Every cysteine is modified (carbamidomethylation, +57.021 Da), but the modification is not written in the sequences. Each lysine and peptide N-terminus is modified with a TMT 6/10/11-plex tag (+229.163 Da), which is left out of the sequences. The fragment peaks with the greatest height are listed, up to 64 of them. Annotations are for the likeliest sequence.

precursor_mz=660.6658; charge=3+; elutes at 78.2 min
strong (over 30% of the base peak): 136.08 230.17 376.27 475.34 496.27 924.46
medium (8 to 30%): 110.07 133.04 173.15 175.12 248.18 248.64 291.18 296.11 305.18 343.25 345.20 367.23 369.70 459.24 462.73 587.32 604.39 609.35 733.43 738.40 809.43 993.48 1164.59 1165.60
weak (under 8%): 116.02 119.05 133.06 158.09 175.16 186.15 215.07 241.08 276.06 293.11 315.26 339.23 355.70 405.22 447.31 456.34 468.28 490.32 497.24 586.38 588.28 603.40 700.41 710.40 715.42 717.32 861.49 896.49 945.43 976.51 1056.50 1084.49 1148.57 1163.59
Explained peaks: 376.27 y(1) +K, 475.34 y(2) +V, 604.39 y(3) +E, 733.43 y(4) +E, 896.49 y(5) +Y, 367.23 b(1) +H, 496.27 b(2) +E, 248.64 b(2)^2+, 609.35 b(3) +L, 305.18 b(3)^2+, 738.40 b(4) +Q[Deamidated], 369.70 b(4)^2+, 809.43 b(5) +A, 405.22 b(5)^2+, 924.46 b(6) +N[Deamidated], 462.73 b(6)^2+, 1084.49 b(7) +C, 586.38 y(3)-18, 715.42 y(4)-18, 339.23 a(1), 468.28 a(2), 710.40 a(4), 1056.50 a(7), 276.06 internal N[Deamidated]C, 293.11 internal YE, 110.07 imm(H), 133.04 imm(C(cam)), 136.08 imm(Y), 230.17 whole tag
Peptide matches: {"HELQ[Deamidated]AN[Deamidated]CYEEVK": "high, 99%"}
Modified residues: deamidation on Q4 and deamidation on N6; Molecular formula: C80[13C]8H136N18[15N]2O29S; Cleavages seen: 11 of 11; Organism: Homo sapiens; Precursor neutral mass: 1978.976 Da; Residues the ladder does not order: none

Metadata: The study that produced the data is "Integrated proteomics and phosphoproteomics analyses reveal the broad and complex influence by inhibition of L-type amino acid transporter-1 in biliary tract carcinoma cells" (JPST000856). The sample was sourced from Homo sapiens. Sample conditions: strain: HuCCT1; material: biliary tract cancer cells; extract: whole proteome. For digestion, trypsin was used. Instrument | Q Exactive.